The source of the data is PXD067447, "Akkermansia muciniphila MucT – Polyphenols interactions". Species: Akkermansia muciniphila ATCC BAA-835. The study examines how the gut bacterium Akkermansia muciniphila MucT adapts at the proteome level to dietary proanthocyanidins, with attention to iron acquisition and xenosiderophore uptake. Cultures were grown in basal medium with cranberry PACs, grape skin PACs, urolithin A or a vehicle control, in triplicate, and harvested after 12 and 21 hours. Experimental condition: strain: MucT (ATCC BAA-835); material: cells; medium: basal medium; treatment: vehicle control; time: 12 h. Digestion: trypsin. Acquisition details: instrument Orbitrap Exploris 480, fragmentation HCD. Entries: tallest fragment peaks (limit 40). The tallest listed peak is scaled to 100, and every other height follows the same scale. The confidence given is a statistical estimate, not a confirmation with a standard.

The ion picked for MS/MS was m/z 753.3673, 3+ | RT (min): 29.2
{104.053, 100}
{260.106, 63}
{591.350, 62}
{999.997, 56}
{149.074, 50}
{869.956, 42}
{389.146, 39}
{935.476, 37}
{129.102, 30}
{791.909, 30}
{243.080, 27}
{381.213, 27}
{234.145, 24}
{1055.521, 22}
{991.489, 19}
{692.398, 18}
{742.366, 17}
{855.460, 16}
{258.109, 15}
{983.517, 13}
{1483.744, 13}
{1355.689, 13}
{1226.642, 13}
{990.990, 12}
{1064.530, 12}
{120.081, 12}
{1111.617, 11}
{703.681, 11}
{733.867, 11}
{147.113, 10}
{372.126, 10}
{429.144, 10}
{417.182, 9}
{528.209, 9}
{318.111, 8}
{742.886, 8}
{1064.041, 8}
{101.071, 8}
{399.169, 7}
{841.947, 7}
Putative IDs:
1) MQEMGVVQEDKQYTPLFSK | confident
PTMs: none | Error: +1.8 ppm | Share of listed intensity explained: 85% | Backbone bonds with an ion: 15 of 18 | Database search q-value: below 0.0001 | Protein match: Redoxin domain protein (Amuc_0260, B2UMF4) | Residues whose order the peaks leave open: M1-Q2, G5-V6, P15-L16
Peak assignments: y1 = 147.113, y2 = 234.145, y3 = 381.213, y5 = 591.350, y6 = 692.398, y7 = 855.460, y8 = 983.517, y9 = 1111.617, y10 = 1226.642, y11 = 1355.689, y12 = 1483.744, y13(2+) = 791.909, y15(2+) = 869.956, y16(2+) = 935.476, y17(2+) = 999.997, b2 = 260.106, b3 = 389.146, y1-H2O = 129.102, y12-NH3(2+) = 733.867, y17-H2O(2+) = 990.990, y17-NH3(2+) = 991.489, y18-NH3(2+) = 1055.521, b2-NH3 = 243.080, b3-NH3 = 372.126, int(QE) = 258.109, int(EMG) = 318.111, int(EMGV) = 417.182, immonium Q = 101.071, immonium M = 104.053, immonium F = 120.081